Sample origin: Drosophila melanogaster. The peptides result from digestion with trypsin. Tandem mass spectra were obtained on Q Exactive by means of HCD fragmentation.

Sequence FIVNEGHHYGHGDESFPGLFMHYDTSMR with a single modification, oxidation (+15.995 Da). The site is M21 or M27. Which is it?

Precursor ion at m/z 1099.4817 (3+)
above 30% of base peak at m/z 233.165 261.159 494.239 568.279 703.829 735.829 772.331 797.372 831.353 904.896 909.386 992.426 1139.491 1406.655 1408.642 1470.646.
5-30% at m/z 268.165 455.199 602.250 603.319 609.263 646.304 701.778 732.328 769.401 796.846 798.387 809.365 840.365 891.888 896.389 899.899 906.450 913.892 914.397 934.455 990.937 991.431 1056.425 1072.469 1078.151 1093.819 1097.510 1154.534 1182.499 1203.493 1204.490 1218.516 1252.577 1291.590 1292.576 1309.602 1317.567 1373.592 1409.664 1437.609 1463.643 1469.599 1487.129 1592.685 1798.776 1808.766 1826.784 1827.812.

With the modification on M21 there is a fit to y4 at 494.239, y6 at 772.331 and y7 at 909.386; with it on M27 there is not. The modification sits at M21, so the peptide is FIVNEGHHYGHGDESFPGLFM[Oxidation]HYDTSMR.

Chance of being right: 0.99
Explained peaks: a2 (233.165) | b2 (261.159) | internal-PGL (268.165) | y7^2 (455.199) | y4 (494.239) | y9^2 (602.250) | b5 (603.319) | y5 (609.263) | b11^2 (646.304) | y12-64^2 (703.829) | b13^2 (732.328) | y12^2 (735.829) | y6 (772.331) | b14^2 (796.846) | y13^2 (809.365) | b15-18^2 (831.353) | b15^2 (840.365) | b16-18^2 (904.896) | y7 (909.386) | b16^2 (913.892) | b16^2 iso1 (914.397) | b8 (934.455) | b18^2 (990.937) | b18^2 iso1 (991.431) | y8-64 (992.426) | y8 (1056.425) | parent-64^3 (1078.151) | parent-17^3 (1093.819) | b9 (1097.510) | y9-64 (1139.491) | b10 (1154.534) | y9 (1203.493) | y9 iso1 (1204.490) | y10-64 (1252.577) | b11 (1291.590) | y11-64 (1309.602) | y11 (1373.592) | y12-64 (1406.655) | b13 (1463.643) | y12 (1470.646) | b26-18^2 (1487.129) | b14 (1592.685) | b16-18 (1808.766) | b16 (1826.784)